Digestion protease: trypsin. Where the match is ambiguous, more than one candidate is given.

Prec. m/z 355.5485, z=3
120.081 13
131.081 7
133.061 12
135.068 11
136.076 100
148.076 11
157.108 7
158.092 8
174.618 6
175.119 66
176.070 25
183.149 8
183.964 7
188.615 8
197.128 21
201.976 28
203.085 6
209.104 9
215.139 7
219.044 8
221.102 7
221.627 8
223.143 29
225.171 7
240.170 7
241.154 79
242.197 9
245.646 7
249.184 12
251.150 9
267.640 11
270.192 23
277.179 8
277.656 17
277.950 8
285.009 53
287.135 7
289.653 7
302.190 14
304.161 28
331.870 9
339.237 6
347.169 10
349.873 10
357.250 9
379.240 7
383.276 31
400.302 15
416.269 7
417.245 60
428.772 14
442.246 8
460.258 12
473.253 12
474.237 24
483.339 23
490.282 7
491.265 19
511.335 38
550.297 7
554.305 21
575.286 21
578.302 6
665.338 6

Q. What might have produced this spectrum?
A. {"RLLQHLER": 0.99}

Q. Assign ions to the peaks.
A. y1-H2O at 157.108 | y1-NH3 at 158.092 | y1 at 175.119 | a2 at 242.197 | b2 at 270.192 | y4++ at 277.656 | y2-NH3 at 287.135 | y2 at 304.161 | parent-NH3+++ at 349.873 | b3 at 383.276 | y3 at 417.245 | a4 at 483.339 | b4 at 511.335 | y4 at 554.305 | y5-NH3 at 665.338

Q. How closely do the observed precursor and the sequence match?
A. By calculation the m/z is 355.5490, which means an error of -1.3 ppm.